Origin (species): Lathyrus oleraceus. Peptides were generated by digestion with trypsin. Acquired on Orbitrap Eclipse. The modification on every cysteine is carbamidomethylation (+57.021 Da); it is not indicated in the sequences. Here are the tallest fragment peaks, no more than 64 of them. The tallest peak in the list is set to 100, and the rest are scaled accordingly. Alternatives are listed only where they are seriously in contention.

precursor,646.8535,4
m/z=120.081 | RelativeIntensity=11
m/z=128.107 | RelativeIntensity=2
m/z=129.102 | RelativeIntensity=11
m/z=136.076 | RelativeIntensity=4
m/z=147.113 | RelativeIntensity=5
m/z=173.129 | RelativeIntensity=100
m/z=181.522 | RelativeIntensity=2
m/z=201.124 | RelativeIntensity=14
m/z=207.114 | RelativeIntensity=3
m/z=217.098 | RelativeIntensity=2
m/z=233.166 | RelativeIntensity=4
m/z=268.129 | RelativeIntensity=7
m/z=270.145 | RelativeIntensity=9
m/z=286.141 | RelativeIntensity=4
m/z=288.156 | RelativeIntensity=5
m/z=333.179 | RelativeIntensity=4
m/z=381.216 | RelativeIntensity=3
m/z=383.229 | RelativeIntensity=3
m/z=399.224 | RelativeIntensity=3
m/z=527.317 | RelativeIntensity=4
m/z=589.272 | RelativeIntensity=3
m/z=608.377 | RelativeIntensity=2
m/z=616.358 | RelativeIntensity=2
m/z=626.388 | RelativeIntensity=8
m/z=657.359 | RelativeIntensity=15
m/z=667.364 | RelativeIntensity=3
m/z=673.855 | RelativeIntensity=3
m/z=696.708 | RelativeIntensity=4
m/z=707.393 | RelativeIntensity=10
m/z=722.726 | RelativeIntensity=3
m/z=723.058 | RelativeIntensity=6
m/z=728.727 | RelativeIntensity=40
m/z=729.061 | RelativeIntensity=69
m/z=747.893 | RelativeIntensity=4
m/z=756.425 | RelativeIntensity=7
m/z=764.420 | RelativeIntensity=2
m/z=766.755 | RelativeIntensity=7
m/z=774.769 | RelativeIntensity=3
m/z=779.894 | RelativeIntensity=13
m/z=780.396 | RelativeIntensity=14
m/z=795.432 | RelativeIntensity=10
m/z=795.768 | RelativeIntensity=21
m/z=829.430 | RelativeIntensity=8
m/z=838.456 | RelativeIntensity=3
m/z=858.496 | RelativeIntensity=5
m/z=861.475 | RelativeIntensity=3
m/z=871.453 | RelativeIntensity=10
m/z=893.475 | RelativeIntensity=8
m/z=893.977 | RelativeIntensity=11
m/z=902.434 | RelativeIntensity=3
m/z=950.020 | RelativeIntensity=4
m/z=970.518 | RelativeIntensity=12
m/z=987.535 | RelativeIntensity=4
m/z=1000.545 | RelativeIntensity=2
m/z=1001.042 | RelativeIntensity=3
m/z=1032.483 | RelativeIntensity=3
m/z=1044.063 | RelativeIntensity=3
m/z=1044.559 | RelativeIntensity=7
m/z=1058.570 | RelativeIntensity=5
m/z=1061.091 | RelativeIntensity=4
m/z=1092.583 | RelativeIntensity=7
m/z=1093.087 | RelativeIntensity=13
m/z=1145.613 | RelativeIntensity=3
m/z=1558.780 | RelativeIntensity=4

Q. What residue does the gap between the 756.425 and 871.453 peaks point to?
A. A residue mass of 115.027, that of aspartate (D), matches the observed gap of 115.028.

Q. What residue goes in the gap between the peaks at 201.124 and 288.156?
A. The spacing of 87.032 matches serine (S), whose residue mass is 87.032.

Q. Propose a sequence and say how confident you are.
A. SLSLPSTIKVPDM[Oxidation]TKVDVPNLGEK (confident)

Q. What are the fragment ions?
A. y1+ at 147.11, y3+ at 333.18, y6+ at 657.36, y7+ at 756.43, y8+ at 871.45, y9+ at 970.52, y12++ at 673.86, y14+ at 1558.78, y14++ at 779.89, y15++ at 829.43, y16++ at 893.48, y17++ at 950.02, y18++ at 1000.55, y18+++ at 667.36, y19++ at 1044.06, y20++ at 1092.58, y20+++ at 728.73, y22+++ at 795.43, b2+ at 201.12, b3+ at 288.16, y1-H2O+ at 129.10, y14-CH4SO++ at 747.89, y16-CH4SO++ at 861.48, b3-H2O+ at 270.15, b4-H2O+ at 383.23, a2+ at 173.13, PST-H2O internal at 268.13, PST internal at 286.14, LPST internal at 399.22, PSTIK internal at 527.32, PSTIKV internal at 626.39, y20+++ M+1 at 729.06, y14++ M+1 at 780.40, y22+++ M+1 at 795.77, y16++ M+1 at 893.98, y18++ M+1 at 1001.04, y19++ M+1 at 1044.56, y20++ M+1 at 1093.09
Likely co-fragmented peptide: FSAEEIQELVK (2+), giving y7+ at 858.50, y8+ at 987.54, y9+ at 1058.57, y10+ at 1145.61